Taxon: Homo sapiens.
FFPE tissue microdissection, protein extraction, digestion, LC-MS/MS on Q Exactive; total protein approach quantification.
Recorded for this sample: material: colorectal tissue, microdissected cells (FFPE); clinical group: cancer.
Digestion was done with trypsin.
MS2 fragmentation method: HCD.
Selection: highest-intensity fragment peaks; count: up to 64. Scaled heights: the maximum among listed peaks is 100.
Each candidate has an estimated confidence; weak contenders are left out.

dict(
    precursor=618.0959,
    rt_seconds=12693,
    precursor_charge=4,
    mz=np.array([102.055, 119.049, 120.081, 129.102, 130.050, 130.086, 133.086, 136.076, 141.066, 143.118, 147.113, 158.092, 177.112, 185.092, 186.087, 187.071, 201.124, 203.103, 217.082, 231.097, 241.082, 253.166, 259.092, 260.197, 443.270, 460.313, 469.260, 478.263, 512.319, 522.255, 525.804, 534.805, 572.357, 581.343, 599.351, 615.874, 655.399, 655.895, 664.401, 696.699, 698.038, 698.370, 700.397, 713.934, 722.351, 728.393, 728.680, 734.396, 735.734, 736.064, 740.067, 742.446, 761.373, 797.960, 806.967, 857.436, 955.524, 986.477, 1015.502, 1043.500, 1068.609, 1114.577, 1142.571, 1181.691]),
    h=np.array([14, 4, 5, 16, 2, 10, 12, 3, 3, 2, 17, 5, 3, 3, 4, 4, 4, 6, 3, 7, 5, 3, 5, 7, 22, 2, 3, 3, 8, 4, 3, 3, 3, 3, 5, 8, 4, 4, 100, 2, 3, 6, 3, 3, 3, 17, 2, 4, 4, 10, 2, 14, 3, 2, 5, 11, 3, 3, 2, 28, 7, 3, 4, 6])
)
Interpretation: IRLESEEEGVPSTAIREISLLK
Confidence in the match: 99%
Other contenders: none close
Modifications: none | Formula: C107H185N29O37 | Calculated monoisotopic mass: 2468.3486 Da | Precursor mass error: +2.4 ppm | Explained intensity: 75%
Marked peaks: 102.055 [immonium E], 129.102 [y1-H2O+], 130.086 [y1-NH3+], 147.113 [y1+], 185.092 [internal PS], 187.071 [internal EG], 201.124 [internal IS], 217.082 [internal ES], 231.097 [internal EE-CO], 241.082 [internal EE-H2O], 253.166 [b2-NH3+], 259.092 [internal EE], 260.197 [y2+], 443.270 [y12+++], 460.313 [y4+], 512.319 [b4+], 522.255 [b9++], 572.357 [y10++], 581.343 [b5-H2O+], 599.351 [b5+], 615.874 [y11++], 655.399 [y12-H2O++], 655.895 [y12-H2O++ isotope], 664.401 [y12++], 700.397 [a6+], 713.934 [y13++], 728.393 [b6+], 742.446 [y14++], 797.960 [y15-H2O++], 806.967 [y15++], 857.436 [b7+], 986.477 [b8+], 1015.502 [a9+], 1043.500 [b9+], 1114.577 [a10+], 1142.571 [b10+]